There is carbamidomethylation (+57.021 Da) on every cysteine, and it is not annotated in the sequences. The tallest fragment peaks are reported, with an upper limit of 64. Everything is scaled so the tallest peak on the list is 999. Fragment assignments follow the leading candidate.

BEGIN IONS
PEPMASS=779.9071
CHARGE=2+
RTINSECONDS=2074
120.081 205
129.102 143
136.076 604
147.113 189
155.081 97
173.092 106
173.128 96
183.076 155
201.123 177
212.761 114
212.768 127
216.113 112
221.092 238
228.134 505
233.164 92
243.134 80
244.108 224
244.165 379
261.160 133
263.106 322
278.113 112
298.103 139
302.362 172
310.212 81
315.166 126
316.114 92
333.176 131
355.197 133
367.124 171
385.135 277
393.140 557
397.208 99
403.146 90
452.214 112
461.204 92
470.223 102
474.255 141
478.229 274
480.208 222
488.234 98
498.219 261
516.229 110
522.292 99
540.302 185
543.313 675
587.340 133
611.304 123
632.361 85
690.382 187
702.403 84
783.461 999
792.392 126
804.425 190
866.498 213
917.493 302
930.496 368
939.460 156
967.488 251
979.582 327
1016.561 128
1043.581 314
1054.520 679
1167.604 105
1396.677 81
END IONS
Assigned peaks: y1 +K (147.113), y2 +P (244.165), y4 +TE (474.255), y5 +L (587.340), y7 +PV (783.461), y8 +M[Oxidation] (930.496), y9 +L (1043.581), y9++ (522.292), b3 +EAD (316.114), b4 +S (403.146), b5 +L (516.229), y1-H2O (129.102), y3-H2O (355.197), y8-CH4SO (866.498), y9-CH4SO (979.582), b2-H2O (183.076), b3-H2O (298.103), b4-H2O (385.135), b5-H2O (498.219), b6-H2O (611.304), a2 (173.092), a5 (488.234), internal PVL (310.212), internal PVLTE (540.302)
Rank 1: EADSLLM[Oxidation]PVLTEPK
How sure: 99%
Other candidates: none
Modifications: oxidation on M7
Mass error: +2.3 ppm
Explained intensity: 38%
Bonds covered: 9 of 13

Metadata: Taxon: Legionella pneumophila. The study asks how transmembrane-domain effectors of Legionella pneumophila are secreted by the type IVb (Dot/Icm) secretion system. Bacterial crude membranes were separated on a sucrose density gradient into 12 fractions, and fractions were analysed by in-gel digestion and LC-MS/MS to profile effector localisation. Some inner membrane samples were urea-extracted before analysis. Digestion enzyme: trypsin. Instrument = Q Exactive; fragmentation = HCD.